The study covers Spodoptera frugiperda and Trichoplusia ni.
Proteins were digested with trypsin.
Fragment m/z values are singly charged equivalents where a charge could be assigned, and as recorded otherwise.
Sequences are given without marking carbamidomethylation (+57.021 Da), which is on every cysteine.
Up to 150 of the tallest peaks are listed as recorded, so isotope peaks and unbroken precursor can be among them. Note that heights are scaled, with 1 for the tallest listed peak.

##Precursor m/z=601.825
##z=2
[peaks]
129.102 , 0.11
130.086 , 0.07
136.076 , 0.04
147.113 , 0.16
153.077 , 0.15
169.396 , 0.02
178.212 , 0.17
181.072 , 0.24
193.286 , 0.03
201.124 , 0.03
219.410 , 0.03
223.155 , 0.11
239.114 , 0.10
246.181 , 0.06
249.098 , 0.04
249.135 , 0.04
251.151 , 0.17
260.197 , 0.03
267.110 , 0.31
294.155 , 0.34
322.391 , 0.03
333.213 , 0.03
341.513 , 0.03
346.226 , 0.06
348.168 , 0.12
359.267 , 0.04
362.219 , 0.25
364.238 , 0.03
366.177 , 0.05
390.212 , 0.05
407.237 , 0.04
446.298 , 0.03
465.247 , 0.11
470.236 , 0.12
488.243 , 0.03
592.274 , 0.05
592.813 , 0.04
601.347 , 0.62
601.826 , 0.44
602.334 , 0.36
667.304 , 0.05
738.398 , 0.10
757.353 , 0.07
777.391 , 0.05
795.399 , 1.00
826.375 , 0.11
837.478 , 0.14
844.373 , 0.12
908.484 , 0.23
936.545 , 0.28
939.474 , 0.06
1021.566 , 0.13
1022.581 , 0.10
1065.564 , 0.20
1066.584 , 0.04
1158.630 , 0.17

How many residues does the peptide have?
Its length is 10 residues.

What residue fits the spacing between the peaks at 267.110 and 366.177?
The residue matching the gap of 99.067 is valine (V), residue mass 99.068.

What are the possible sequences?
1) HEVVYESLVK (99%)

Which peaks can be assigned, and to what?
y1+	147.113
y2+	246.181
y3+	359.267
y4+	446.298
y6+	738.398
y7+	837.478
y8+	936.545
b2+	267.110
b3+	366.177
b4+	465.247
b6+	757.353
b7+	844.373
y1-H2O+	129.102
y1-NH3+	130.086
b2-H2O+	249.098
b3-H2O+	348.168
b7-H2O+	826.375
b8-H2O+	939.474
b8-H2O++	470.236
a2+	239.114
p-H2O++	592.813
p++	601.826
imm. Y	136.076

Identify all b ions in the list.
b2, b3, b4, b6 and b7.

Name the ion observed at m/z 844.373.
m/z 844.373 is identified as b7+, representing the first 7 residues (HEVVYES), charge 1+.

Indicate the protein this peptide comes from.
RNA exonuclease 5 (LOC113495914, A0A7E5VR12, Trichoplusia ni), residues 284 to 293.

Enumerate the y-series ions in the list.
y1, y2, y3, y4, y6, y7 and y8.